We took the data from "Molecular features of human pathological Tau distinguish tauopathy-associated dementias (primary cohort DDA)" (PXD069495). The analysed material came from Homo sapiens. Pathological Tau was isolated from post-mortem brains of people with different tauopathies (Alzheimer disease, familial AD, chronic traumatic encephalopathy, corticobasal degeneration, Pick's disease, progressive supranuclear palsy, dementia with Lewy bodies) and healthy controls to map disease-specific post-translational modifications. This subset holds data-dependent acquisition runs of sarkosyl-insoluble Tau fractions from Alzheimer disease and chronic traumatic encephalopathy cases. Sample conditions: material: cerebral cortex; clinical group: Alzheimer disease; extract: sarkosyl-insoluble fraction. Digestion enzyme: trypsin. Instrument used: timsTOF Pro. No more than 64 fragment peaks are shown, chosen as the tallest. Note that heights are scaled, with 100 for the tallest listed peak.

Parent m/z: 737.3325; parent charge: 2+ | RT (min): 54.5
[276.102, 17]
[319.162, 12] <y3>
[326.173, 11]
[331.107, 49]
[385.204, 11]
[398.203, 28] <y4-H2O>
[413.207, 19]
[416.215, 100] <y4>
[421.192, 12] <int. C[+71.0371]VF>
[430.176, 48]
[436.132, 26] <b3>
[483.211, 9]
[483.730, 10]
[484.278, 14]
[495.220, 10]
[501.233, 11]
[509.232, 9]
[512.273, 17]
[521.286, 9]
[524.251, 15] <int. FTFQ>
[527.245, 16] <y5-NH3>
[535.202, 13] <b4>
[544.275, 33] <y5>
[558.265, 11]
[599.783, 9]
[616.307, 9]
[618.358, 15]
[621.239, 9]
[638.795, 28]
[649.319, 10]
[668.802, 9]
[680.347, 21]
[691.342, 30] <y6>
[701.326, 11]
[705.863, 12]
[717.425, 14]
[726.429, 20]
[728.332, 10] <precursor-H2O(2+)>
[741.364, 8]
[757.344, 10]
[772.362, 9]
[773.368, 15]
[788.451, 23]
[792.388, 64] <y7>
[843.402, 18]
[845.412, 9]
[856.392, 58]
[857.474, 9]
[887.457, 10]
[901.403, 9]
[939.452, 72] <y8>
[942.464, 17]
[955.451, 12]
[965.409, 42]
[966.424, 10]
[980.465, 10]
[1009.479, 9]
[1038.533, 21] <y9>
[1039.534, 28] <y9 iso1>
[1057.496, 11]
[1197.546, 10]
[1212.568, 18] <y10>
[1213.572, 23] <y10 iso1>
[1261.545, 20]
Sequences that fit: {"SC[+71.0371]C[+71.0371]VFTFQPN[+0.9840]GK": "95%"}
Monoisotopic mass: 1472.6428 Da; Error: +5.2 ppm; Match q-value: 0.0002; Protein match: Tripartite motif-containing protein 3 (TRIM3, O75382); Residues: 596-607; Protein's organism: Homo sapiens